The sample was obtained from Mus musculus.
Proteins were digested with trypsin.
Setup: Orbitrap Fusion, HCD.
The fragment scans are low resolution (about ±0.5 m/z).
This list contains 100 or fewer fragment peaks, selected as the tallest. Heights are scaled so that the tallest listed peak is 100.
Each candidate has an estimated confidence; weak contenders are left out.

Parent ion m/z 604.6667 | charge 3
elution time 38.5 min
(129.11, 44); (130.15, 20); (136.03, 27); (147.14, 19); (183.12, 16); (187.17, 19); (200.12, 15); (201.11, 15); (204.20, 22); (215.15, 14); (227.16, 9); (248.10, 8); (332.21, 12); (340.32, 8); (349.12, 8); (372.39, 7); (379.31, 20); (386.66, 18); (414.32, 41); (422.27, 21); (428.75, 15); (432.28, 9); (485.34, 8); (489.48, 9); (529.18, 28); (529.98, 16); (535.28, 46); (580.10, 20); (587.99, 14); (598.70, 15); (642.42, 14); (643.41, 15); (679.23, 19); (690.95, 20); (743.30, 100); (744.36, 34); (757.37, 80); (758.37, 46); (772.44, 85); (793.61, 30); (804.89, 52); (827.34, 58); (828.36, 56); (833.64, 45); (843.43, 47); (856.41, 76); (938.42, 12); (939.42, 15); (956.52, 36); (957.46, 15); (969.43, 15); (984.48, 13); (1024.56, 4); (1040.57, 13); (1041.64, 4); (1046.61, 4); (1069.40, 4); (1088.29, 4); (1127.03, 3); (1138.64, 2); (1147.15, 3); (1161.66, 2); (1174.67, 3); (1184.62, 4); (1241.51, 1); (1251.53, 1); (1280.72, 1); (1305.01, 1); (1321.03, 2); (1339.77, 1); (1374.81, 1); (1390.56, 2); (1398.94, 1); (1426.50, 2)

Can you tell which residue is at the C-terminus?
It is lysine (K).

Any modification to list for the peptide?
The answer is no.

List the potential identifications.
RASVDVDLLAPRSPMGK (99%)

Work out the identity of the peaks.
  147.14 y1
  204.20 y2
  432.28 y4
  772.44 y7
  386.66 y7^2
  843.43 y8
  422.27 y8^2
  956.52 y9
  535.28 y10^2
  1184.62 y11
  642.42 y12^2
  414.32 b4
  743.30 b7
  372.39 b7^2
  856.41 b8
  969.43 b9
  485.34 b9^2
  1040.57 b10
  804.89 b15^2
  833.64 b16^2
  187.17 y2-NH3
  200.12 a2
  129.11 a1 or y1-H2O
  428.75 b8^2 or y12^3
  529.18 b5 or y15^3
  690.95 b13^2 or y13-H2O^2
  598.70 prec-H2O^3
  744.36 b7+i
  957.46 y9+i
  1041.64 b10+i